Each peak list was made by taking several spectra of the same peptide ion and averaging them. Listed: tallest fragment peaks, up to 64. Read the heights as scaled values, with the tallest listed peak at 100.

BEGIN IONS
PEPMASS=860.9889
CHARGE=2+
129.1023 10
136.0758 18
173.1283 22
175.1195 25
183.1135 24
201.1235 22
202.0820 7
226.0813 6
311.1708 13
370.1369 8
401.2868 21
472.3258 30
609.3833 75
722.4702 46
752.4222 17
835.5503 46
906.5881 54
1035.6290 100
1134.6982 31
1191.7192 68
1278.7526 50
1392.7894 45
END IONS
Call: VTQNSGVEALIHAILR, probability 0.99
PTMs: none; Theoretical neutral mass: 1719.9632 Da; Bonds covered: 13 of 15; Protein match: Junction plakoglobin (JUP, P14923); Order not shown by the fragments: V1-T2
Explained peaks:
173.1283 a2
175.1195 y1
183.1135 b2-H2O
201.1235 b2
202.0820 internal-NS
311.1708 b3-H2O
401.2868 y3
472.3258 y4
609.3833 y5
722.4702 y6
752.4222 y14-NH3++
835.5503 y7
906.5881 y8
1035.6290 y9
1134.6982 y10
1191.7192 y11
1278.7526 y12
1392.7894 y13

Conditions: The sample originates from Homo sapiens. For these spectra the fragmentation method was HCD.